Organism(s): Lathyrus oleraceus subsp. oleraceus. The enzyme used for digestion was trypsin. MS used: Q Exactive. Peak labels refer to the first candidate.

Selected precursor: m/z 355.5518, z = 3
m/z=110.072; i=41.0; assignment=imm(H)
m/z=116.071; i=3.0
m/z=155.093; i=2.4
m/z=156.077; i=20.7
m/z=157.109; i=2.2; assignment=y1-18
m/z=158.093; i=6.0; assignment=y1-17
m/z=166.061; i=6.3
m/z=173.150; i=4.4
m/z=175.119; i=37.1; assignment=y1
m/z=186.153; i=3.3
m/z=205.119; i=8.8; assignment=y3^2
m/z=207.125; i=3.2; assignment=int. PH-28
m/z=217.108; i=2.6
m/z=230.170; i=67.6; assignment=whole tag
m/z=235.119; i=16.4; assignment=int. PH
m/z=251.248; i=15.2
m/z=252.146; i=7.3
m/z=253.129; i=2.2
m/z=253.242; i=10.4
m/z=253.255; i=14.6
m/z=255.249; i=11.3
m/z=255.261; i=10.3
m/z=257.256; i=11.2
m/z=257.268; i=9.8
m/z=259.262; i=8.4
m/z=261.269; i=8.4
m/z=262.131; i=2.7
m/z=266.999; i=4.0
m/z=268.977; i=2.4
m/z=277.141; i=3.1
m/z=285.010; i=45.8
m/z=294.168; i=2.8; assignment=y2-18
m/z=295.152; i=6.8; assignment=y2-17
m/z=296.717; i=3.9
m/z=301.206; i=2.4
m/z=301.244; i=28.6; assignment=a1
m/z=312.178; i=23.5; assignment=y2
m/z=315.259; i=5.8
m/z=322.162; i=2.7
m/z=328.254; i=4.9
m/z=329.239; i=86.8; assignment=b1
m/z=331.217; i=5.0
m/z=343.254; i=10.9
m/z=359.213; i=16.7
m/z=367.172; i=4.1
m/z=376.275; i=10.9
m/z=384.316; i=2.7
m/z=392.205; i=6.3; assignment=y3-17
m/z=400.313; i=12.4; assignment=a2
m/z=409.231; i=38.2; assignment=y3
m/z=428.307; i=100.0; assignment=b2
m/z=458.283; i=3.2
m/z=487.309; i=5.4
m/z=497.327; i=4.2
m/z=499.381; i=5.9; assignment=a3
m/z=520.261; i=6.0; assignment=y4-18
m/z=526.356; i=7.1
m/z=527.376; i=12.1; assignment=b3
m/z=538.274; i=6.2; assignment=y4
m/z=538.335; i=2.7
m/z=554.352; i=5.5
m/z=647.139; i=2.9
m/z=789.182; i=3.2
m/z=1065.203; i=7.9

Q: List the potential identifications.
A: (tmt)-VVVEPHR, 99%

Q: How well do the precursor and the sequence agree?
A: The deviation from the calculated m/z of 355.5520 is -0.5 ppm.